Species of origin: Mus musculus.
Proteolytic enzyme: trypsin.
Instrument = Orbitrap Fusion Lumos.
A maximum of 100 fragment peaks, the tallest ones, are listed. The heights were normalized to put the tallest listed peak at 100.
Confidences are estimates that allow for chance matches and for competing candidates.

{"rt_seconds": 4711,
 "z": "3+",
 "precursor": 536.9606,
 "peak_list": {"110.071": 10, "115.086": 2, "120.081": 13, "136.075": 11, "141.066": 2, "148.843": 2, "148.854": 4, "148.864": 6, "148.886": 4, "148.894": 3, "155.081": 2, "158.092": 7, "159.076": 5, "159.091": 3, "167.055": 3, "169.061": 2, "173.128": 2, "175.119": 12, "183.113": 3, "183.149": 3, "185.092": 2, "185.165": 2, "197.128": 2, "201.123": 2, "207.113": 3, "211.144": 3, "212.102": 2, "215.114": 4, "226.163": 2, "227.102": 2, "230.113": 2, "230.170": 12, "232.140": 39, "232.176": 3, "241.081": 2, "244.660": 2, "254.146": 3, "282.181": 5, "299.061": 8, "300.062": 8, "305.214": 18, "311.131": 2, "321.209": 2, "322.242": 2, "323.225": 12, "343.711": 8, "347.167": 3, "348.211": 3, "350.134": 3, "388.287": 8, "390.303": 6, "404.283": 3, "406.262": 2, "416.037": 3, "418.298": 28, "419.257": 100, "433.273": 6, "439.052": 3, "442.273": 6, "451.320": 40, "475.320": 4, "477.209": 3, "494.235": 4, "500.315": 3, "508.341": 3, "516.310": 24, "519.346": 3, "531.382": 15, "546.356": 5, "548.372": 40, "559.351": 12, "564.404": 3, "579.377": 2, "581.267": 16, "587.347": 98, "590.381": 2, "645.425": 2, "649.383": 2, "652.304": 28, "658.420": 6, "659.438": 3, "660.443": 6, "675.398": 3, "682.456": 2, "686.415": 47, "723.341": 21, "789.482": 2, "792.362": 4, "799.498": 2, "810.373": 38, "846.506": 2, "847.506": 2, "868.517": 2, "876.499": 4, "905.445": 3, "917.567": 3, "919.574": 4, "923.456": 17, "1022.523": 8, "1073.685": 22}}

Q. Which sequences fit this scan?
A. (+304.21)-NPAVLSAASFDGR (99%)

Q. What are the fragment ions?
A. immonium F (120.081) | internal-SA-18 (141.066) | y1-17 (158.092) | internal-SA (159.076) | internal-LS-28 (173.128) | y1 (175.119) | internal-LS-18 (183.113) | internal-LS (201.123) | internal-SAA-18 (212.102) | y2-17 (215.114) | internal-SAA (230.113) | y2 (232.140) | cleaved tag (305.214) | y3 (347.167) | internal-SFD (350.134) | b1 (419.257) | y4-17 (477.209) | y4 (494.235) | b2 (516.310) | a3 (559.351) | y5 (581.267) | b3 (587.347) | y6 (652.304) | a4 (658.420) | b4 (686.415) | y7 (723.341) | y8-18 (792.362) | b5 (799.498) | y8 (810.373) | b6-18 (868.517) | y9-18 (905.445) | y9 (923.456) | y10 (1022.523)

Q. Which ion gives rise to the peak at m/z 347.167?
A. The peak at m/z 347.167 comes from y3, that is, the last 3 residues (DGR), charge 1+.

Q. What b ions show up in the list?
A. b1, b2, b3, b4 and b5.

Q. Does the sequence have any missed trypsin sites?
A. Zero missed sites.

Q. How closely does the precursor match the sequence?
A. Compared with the calculated m/z (536.9603), the error amounts to +0.5 ppm.